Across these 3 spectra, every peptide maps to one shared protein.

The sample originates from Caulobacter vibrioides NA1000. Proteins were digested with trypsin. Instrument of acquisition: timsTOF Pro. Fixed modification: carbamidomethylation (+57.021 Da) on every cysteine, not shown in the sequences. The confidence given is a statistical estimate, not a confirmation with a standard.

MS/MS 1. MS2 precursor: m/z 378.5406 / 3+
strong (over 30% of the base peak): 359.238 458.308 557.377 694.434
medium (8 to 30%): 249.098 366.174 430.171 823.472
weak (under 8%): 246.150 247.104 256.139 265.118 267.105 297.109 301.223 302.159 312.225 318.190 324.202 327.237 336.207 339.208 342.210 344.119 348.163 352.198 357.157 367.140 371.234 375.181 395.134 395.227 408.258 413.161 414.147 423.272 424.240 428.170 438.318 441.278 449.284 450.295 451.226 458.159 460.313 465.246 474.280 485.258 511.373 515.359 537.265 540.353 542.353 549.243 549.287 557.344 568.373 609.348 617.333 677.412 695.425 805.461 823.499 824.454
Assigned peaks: y(3)+ +IAR (359.238) | y(4)+ +V (458.308) | y(5)+ +V (557.377) | y(6)+ +H (694.434) | y(7)+ +E (823.472) | y(3)-NH3+ (342.210) | y(4)-NH3+ (441.278) | y(5)-NH3+ (540.353) | y(6)-NH3+ (677.412) | y(6)-NH3++ (339.208) | y(7)-H2O+ (805.461) | y(8)-NH3++ (485.258) | VVI internal (312.225) | EHV-H2O internal (348.163) | EHV internal (366.174) | YEH internal (430.171) | HVVI internal (449.284) | EHVV internal (465.246)
Peptide candidates:
- FYEHVVIAR - 99%

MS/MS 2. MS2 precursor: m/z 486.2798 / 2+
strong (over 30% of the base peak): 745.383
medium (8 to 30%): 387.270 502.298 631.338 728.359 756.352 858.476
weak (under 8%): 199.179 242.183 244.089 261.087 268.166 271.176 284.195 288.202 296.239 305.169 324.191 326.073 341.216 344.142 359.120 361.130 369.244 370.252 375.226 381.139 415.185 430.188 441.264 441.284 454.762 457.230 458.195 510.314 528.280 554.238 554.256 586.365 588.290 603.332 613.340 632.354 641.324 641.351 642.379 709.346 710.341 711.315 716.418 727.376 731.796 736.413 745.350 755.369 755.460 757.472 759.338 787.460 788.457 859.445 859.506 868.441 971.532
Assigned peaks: y(2)+ +LR (288.202) | y(3)+ +V (387.270) | y(4)+ +D (502.298) | y(5)+ +E (631.338) | y(6)+ +N (745.383) | b(3)+ +LIN (341.216) | y(2)-NH3+ (271.176) | y(6)-H2O+ (727.376) | y(6)-NH3+ (728.359) | b(3)-NH3+ (324.191) | a(2)+ (199.179) | EDV internal (344.142) | NED internal (359.120) | EDVL internal (457.230)
Peptide candidates:
- LINEDVLR - 99%

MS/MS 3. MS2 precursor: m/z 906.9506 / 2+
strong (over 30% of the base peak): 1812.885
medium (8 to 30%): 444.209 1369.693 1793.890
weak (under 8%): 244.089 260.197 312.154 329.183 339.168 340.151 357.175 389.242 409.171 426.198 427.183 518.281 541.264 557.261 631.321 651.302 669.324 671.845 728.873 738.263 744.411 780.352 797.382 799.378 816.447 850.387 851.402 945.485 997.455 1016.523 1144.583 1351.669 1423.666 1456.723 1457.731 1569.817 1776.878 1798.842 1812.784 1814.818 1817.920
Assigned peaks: y(2)+ +LK (260.197) | y(3)+ +Q[+0.9840] (389.242) | y(4)+ +E (518.281) | y(7)+ +ALN (816.447) | y(8)+ +E (945.485) | y(9)+ +A (1016.523) | y(10)+ +Q (1144.583) | y(12)+ +PQ (1369.693) | y(13)+ +S (1456.723) | y(13)++ (728.873) | y(14)+ +I (1569.817) | b(2)+ +QD (244.089) | b(3)+ +I (357.175) | b(4)+ +S (444.209) | b(5)+ +P (541.264) | b(6)+ +Q (669.324) | b(7)+ +Q (797.382) | b(9)+ +AE (997.455) | y(12)-H2O+ (1351.669) | b(3)-H2O+ (339.168) | b(3)-NH3+ (340.151) | b(4)-H2O+ (426.198) | b(4)-NH3+ (427.183) | b(6)-H2O+ (651.302) | b(7)-NH3+ (780.352) | b(8)-NH3+ (851.402) | a(3)+ (329.183) | p+ (1812.885)
Peptide candidates:
- QDISPQQAEALNEQ[+0.9840]LK - 98%

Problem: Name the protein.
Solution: Small ribosomal subunit protein bS6 (rpsF, B8GVN6).

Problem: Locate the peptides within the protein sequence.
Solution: FYEHVVIAR (3-11), QDISPQQAEALNEQLK (12-27), LINEDVLR (80-87).

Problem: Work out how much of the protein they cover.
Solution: Coverage 26% (33/126 residues).